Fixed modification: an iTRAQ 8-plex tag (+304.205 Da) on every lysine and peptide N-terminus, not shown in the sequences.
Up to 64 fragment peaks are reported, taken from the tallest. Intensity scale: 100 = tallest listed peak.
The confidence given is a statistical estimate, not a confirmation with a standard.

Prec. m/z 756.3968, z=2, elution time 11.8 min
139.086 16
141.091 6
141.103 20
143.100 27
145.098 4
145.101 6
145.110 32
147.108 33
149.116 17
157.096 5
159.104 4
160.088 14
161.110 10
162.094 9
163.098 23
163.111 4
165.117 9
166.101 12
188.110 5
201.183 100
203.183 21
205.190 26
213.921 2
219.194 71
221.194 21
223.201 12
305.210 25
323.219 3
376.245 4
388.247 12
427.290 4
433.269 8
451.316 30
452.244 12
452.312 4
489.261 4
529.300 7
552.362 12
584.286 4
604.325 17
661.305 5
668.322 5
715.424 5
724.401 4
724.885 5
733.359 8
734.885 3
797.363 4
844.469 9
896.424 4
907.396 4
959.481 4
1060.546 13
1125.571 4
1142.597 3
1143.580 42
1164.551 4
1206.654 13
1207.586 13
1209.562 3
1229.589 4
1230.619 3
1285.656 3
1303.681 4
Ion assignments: {"y1": 451.316, "y2": 552.362, "y3": 715.424, "y4": 844.469, "y5": 959.481, "y6": 1060.546, "b1": 452.244, "b3": 668.322, "b4": 797.363, "b3-CH4SO": 604.325, "b4-CH4SO": 733.359, "b5-CH4SO": 896.424, "intact tag": 305.210}
Candidate: M[Oxidation]TDEYTK
Estimated confidence: high
Formula: C51[13C]14H106N14[15N]2O22S | Theoretical neutral mass: 1510.7799 Da | Precursor mass error: -0.5 ppm | Bond coverage: 6 of 6 | Taxon: Acanthochromis polyacanthus | Observed mass: 1510.779 Da | Order not shown by the fragments: none

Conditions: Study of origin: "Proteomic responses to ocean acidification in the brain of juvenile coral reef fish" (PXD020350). The sample derives from Acanthochromis polyacanthus. The study examines how elevated CO2 (short-term, long-term developmental and inter-generational exposure) affects the brain proteome of 5-week-old juvenile spiny damselfish whose parents were either behaviourally sensitive or tolerant to elevated CO2. Pools of three brains per treatment and parental phenotype were labelled with iTRAQ 8-plex, giving two experiments (two family lines) each mixing four CO2 treatments for two parental phenotypes. Sample details: material: whole brain; time: juvenile, 5 weeks old; extract: protein, tryptic peptides, SCX fractionated; mixed channels: control and elevated CO2 (short-term, long-term, inter-generational) for sensitive and tolerant parental phenotypes. The proteins had been digested by trypsin. Acquired on Q Exactive HF.